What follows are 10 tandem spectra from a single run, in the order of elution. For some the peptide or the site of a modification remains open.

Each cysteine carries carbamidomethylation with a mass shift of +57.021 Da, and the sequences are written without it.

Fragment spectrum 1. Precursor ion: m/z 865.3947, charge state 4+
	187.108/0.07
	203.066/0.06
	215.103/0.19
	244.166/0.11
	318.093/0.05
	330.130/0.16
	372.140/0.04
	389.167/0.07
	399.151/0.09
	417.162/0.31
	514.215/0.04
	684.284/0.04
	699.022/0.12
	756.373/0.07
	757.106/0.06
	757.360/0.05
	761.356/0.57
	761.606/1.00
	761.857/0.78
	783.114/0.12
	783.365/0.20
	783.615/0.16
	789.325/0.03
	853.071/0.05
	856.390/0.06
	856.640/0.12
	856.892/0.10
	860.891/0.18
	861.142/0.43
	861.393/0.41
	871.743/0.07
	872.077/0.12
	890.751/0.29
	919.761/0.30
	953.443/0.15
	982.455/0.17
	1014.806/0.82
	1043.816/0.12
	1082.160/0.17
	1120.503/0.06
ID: VDDSPSTSGGSSDGDQRESVQQEPEREQVQPK - strong
Calculated monoisotopic mass: 3457.5466 Da
Marked peaks: 187.108 -> a_2 | 203.066 -> DS internal | 215.103 -> b_2 | 244.166 -> y_2 | 318.093 -> DDS internal | 330.130 -> b_3 | 389.167 -> a_4 | 399.151 -> b_4-H2O | 417.162 -> b_4 | 514.215 -> b_5 | 684.284 -> b_7-H2O | 699.022 -> y_17(3+) | 756.373 -> y_19(3+) | 783.114 -> y_29(4+) | 783.365 -> y_29(4+) iso1 | 783.615 -> y_29(4+) iso2 | 789.325 -> b_8 | 860.891 -> precursor-H2O(4+) | 861.142 -> precursor-NH3(4+) | 861.393 -> precursor-NH3(4+) iso1 | 871.743 -> y_23(3+) | 872.077 -> y_23(3+) iso1 | 890.751 -> y_24(3+) | 919.761 -> y_25(3+) | 953.443 -> y_26(3+) | 982.455 -> y_27(3+) | 1014.806 -> y_28(3+) | 1043.816 -> y_29(3+) | 1082.160 -> y_30(3+) | 1120.503 -> y_31(3+)

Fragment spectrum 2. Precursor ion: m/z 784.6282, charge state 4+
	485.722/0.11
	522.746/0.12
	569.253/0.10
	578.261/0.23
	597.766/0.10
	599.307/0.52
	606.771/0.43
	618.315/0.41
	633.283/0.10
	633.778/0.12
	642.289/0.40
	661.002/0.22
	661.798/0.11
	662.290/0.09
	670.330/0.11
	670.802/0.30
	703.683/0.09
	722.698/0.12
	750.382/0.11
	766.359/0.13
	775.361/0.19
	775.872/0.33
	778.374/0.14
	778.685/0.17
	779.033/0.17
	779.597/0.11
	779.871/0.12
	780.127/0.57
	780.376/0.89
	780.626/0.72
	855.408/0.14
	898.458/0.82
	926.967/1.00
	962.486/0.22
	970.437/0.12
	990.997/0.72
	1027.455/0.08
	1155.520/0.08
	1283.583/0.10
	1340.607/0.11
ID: RAGAEGGAGGADGQGAGPGAAESGALTASRSPGPGGR - strong
Calculated monoisotopic mass: 3134.4838 Da
Marked peaks: 485.722 -> b_12(2+) | 569.253 -> b_14-H2O(2+) | 578.261 -> b_14(2+) | 597.766 -> b_15-H2O(2+) | 599.307 -> y_20(3+) | 606.771 -> b_15(2+) | 618.315 -> y_21(3+) | 633.283 -> b_16-H2O(2+) | 633.778 -> b_16-NH3(2+) | 642.289 -> b_16(2+) | 661.002 -> y_23(3+) | 661.798 -> b_17-H2O(2+) | 662.290 -> b_17-NH3(2+) | 670.330 -> b_8 | 670.802 -> b_17(2+) | 703.683 -> y_24(3+) | 722.698 -> y_25(3+) | 750.382 -> y_16(2+) | 766.359 -> b_10-H2O | 780.127 -> precursor-H2O(4+) | 780.376 -> precursor-NH3(4+) | 780.626 -> precursor-NH3(4+) iso1 | 855.408 -> b_11 | 898.458 -> y_20(2+) | 926.967 -> y_21(2+) | 962.486 -> y_22(2+) | 970.437 -> b_12 | 990.997 -> y_23(2+) | 1027.455 -> b_13 | 1155.520 -> b_14 | 1283.583 -> b_16 | 1340.607 -> b_17

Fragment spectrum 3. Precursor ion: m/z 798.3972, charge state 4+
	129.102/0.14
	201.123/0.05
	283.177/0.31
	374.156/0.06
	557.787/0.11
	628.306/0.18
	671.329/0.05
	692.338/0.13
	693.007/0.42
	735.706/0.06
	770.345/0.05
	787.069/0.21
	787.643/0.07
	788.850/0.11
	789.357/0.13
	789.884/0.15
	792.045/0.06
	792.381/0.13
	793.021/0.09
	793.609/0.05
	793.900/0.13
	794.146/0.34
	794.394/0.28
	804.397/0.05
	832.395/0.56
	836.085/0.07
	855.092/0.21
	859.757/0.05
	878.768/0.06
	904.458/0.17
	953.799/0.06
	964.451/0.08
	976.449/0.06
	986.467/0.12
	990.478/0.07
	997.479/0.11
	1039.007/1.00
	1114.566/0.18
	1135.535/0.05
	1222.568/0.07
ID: GERGLDGFPGKPGDTGQQGRPGPSGVAGPQGEK - weak
Marked peaks: 129.102 -> y_1-H2O | 283.177 -> PGK internal | 557.787 -> b_11(2+) | 628.306 -> b_6 | 692.338 -> b_14(2+) | 693.007 -> y_22(3+) | 735.706 -> y_23(3+) | 787.069 -> y_25(3+) | 793.900 -> precursor-H2O(4+) | 794.146 -> precursor-NH3(4+) | 794.394 -> precursor-NH3(4+) iso1 | 804.397 -> a_8 | 832.395 -> b_8 | 836.085 -> y_26(3+) | 855.092 -> y_27(3+) | 904.458 -> y_19(2+) | 986.467 -> b_10 | 990.478 -> y_21(2+) | 997.479 -> b_20-NH3(2+) | 1039.007 -> y_22(2+) | 1114.566 -> b_11

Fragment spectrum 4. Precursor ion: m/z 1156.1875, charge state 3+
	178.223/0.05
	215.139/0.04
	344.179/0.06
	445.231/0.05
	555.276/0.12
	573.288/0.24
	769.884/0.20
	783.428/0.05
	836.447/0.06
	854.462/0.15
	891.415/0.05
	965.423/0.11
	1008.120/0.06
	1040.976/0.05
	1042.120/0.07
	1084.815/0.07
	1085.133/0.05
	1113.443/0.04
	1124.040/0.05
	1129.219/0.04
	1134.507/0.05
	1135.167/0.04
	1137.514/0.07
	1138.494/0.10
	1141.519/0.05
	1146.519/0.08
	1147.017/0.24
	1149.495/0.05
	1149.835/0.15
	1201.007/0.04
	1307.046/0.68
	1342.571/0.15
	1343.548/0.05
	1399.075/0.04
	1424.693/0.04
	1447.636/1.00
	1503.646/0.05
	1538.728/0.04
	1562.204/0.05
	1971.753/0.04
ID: TLETQPLAPDCCPSDQDPAPAHPSPHASPMNK - strong
Calculated monoisotopic mass: 3465.5388 Da
Marked peaks: 215.139 -> b_2 | 344.179 -> b_3 | 445.231 -> b_4 | 555.276 -> b_5-H2O | 573.288 -> b_5 | 769.884 -> y_15(2+) | 783.428 -> b_7 | 836.447 -> b_8-H2O | 854.462 -> b_8 | 891.415 -> y_17(2+) | 1040.976 -> y_20(2+) | 1084.815 -> y_30(3+) | 1201.007 -> y_22(2+) | 1307.046 -> y_24(2+) | 1342.571 -> y_25(2+) | 1424.693 -> y_14-NH3 | 1447.636 -> y_27(2+) | 1562.204 -> y_29(2+)

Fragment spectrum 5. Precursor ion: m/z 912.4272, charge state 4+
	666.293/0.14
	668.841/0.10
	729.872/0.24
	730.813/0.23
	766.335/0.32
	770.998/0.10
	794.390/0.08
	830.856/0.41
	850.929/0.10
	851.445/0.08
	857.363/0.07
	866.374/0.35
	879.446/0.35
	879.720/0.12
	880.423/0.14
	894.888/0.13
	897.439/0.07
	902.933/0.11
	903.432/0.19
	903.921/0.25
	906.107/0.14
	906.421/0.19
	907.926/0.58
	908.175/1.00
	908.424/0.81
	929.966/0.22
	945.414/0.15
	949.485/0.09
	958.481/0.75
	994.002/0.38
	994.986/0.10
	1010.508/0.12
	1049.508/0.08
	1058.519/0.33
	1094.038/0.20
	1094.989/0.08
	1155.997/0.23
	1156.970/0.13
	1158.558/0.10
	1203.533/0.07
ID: SGNSDSIERDAAQEAEAGTGLEPGSNSGQCSVPLKK - strong
Calculated monoisotopic mass: 3645.6813 Da
Marked peaks: 666.293 -> b_13(2+) | 729.872 -> y_14(2+) | 730.813 -> b_14(2+) | 766.335 -> b_15(2+) | 794.390 -> y_15(2+) | 830.856 -> b_16(2+) | 850.929 -> y_16(2+) | 857.363 -> b_17-H2O(2+) | 866.374 -> b_17(2+) | 879.446 -> y_17(2+) | 894.888 -> b_18(2+) | 907.926 -> precursor-H2O(4+) | 908.175 -> precursor-NH3(4+) | 908.424 -> precursor-NH3(4+) iso1 | 929.966 -> y_18(2+) | 945.414 -> b_19(2+) | 949.485 -> y_19-H2O(2+) | 958.481 -> y_19(2+) | 994.002 -> y_20(2+) | 1049.508 -> y_21-H2O(2+) | 1058.519 -> y_21(2+) | 1094.038 -> y_22(2+) | 1094.989 -> b_22(2+) | 1158.558 -> y_23(2+) | 1203.533 -> b_12

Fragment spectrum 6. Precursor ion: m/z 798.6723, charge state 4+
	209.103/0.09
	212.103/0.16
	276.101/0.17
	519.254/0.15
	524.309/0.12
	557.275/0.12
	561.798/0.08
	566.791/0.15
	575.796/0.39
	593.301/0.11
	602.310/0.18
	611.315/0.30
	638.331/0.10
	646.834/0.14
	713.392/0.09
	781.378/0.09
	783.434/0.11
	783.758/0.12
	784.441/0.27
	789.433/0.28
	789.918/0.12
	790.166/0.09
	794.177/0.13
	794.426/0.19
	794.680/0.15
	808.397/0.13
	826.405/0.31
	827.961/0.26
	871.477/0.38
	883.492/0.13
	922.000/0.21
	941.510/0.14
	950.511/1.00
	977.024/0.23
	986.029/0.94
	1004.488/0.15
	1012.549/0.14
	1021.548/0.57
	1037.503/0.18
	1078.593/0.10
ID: AHSLTTAGSPNLAAGTSSPIRPVSSPVLSSSNK - strong
Calculated monoisotopic mass: 3190.6582 Da
Marked peaks: 209.103 -> b_2 | 212.103 -> PN internal | 519.254 -> b_11(2+) | 566.791 -> b_12-H2O(2+) | 575.796 -> b_12(2+) | 593.301 -> b_6-H2O | 602.310 -> b_13-H2O(2+) | 611.315 -> b_6 | 646.834 -> b_14(2+) | 784.441 -> y_15(2+) | 789.433 -> y_24(3+) | 794.177 -> precursor-H2O(4+) | 794.426 -> precursor-H2O(4+) iso1 | 794.680 -> precursor-H2O(4+) iso2 | 808.397 -> b_9-H2O | 826.405 -> b_9 | 827.961 -> y_16(2+) | 871.477 -> y_17(2+) | 922.000 -> y_18(2+) | 941.510 -> y_19-H2O(2+) | 950.511 -> y_19(2+) | 977.024 -> y_20-H2O(2+) | 986.029 -> y_20(2+) | 1012.549 -> y_21-H2O(2+) | 1021.548 -> y_21(2+) | 1037.503 -> b_11

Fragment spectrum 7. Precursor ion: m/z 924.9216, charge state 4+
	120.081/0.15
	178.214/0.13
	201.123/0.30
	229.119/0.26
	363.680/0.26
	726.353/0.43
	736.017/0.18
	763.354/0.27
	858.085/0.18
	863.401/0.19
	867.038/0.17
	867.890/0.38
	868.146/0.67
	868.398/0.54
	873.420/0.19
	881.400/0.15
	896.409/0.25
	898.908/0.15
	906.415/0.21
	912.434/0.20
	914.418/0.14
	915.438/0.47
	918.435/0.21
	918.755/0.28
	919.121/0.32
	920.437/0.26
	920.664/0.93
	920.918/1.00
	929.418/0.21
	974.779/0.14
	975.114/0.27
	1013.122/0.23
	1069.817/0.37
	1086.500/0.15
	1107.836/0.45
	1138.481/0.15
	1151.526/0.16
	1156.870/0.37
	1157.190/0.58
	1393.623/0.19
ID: DLFNGLDSEEEKDGEEKVHPSNSEVWPHSTER - strong
Calculated monoisotopic mass: 3695.6612 Da
Marked peaks: 120.081 -> imm(F) | 201.123 -> a_2 | 229.119 -> b_2 | 363.680 -> y_6(2+) | 726.353 -> y_6 | 763.354 -> y_13(2+) | 912.434 -> y_7 | 920.664 -> precursor-NH3(4+) | 920.918 -> precursor-NH3(4+) iso1 | 974.779 -> y_25(3+) | 975.114 -> y_25(3+) iso1 | 1013.122 -> y_26(3+) | 1069.817 -> y_28(3+) | 1086.500 -> b_19(2+) | 1107.836 -> y_29(3+) | 1151.526 -> y_20-H2O(2+) | 1156.870 -> y_30(3+)

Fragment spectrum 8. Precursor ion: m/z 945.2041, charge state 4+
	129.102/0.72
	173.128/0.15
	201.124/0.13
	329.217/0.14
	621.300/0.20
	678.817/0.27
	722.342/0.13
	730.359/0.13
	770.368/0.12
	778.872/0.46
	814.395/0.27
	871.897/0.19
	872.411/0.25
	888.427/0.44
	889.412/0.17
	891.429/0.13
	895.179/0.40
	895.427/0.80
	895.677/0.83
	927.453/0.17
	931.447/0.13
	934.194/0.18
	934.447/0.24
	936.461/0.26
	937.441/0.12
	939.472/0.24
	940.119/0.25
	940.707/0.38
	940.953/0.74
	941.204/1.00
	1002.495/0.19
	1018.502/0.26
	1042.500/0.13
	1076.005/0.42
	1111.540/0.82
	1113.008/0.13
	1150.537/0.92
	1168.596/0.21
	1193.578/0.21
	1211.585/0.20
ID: TVKPVENKDDDDSIADFLNSDEEEDRVSLQNLK - strong
Calculated monoisotopic mass: 3776.7865 Da
Marked peaks: 129.102 -> y_1-H2O | 173.128 -> a_2 | 201.124 -> b_2 | 329.217 -> b_3 | 621.300 -> b_11(2+) | 678.817 -> b_12(2+) | 722.342 -> b_13(2+) | 730.359 -> y_12(2+) | 770.368 -> b_14-NH3(2+) | 778.872 -> b_14(2+) | 814.395 -> b_15(2+) | 871.897 -> b_16(2+) | 888.427 -> y_15(2+) | 895.179 -> y_31(4+) | 895.427 -> y_31(4+) iso1 | 895.677 -> y_31(4+) iso2 | 936.461 -> y_16-NH3(2+) | 940.707 -> precursor-H2O(4+) | 940.953 -> precursor-NH3(4+) | 941.204 -> precursor-NH3(4+) iso1 | 1018.502 -> y_17(2+) | 1076.005 -> y_18(2+) | 1111.540 -> y_19(2+) | 1150.537 -> y_30(3+) | 1211.585 -> y_21(2+)

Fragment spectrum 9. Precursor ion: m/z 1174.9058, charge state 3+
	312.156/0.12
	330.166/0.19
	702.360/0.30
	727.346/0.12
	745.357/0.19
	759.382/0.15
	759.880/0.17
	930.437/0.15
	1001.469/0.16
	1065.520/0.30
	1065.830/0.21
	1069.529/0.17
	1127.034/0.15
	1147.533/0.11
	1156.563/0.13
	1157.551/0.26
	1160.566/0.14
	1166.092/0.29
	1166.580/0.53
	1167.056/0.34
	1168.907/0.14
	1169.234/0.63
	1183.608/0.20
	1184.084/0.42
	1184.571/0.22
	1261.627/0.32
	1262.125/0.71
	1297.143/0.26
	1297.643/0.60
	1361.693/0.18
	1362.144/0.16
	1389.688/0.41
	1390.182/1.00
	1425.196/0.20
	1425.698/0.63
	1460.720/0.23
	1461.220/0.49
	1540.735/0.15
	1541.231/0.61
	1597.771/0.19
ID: ETVLCAAGQAGVLDSEGSFLNPTTGSRELQGETK - strong
Calculated monoisotopic mass: 3521.6944 Da
Marked peaks: 312.156 -> b_3-H2O | 330.166 -> b_3 | 702.360 -> y_13(2+) | 727.346 -> b_7-H2O | 745.357 -> b_7 | 759.382 -> y_14(2+) | 759.880 -> y_14(2+) iso1 | 930.437 -> b_9 | 1001.469 -> b_10 | 1069.529 -> y_20(2+) | 1127.034 -> y_21(2+) | 1157.551 -> b_12 | 1168.907 -> precursor-H2O(3+) | 1169.234 -> precursor-NH3(3+) | 1261.627 -> y_24(2+) | 1262.125 -> y_24(2+) iso1 | 1297.143 -> y_25(2+) | 1297.643 -> y_25(2+) iso1 | 1389.688 -> y_27(2+) | 1390.182 -> y_27(2+) iso1 | 1425.196 -> y_28(2+) | 1425.698 -> y_28(2+) iso1 | 1460.720 -> y_29(2+) | 1461.220 -> y_29(2+) iso1 | 1540.735 -> y_30(2+)

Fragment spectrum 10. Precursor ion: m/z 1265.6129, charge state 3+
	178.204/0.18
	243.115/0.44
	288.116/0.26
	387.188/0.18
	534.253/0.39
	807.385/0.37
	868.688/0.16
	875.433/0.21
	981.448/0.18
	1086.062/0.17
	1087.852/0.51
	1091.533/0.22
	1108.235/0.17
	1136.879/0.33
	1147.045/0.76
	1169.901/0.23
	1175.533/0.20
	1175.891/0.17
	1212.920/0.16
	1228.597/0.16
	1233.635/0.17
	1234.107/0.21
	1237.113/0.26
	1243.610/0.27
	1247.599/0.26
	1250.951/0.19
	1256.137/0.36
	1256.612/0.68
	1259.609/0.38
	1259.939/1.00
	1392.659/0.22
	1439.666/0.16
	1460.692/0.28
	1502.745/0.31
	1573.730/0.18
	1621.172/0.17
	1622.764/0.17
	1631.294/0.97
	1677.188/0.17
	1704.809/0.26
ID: GTEVFPMLGSVLRDPSFFSNPQDFNPQHFLNEK - weak
Marked peaks: 288.116 -> b_3 | 387.188 -> b_4 | 534.253 -> b_5 | 807.385 -> y_13(2+) | 875.433 -> b_8 | 981.448 -> y_16(2+) | 1091.533 -> b_20(2+) | 1147.045 -> y_19(2+) | 1169.901 -> y_30(3+) | 1212.920 -> y_31(3+) | 1256.612 -> y_10-NH3 | 1259.609 -> precursor-H2O(3+) | 1259.939 -> precursor-NH3(3+) | 1460.692 -> y_25(2+) | 1502.745 -> b_14 | 1573.730 -> y_27-H2O(2+) | 1622.764 -> y_28-NH3(2+) | 1631.294 -> y_28(2+) | 1704.809 -> y_29(2+)

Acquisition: Tandem mass spectra were obtained by HCD. Source: synthetic peptides.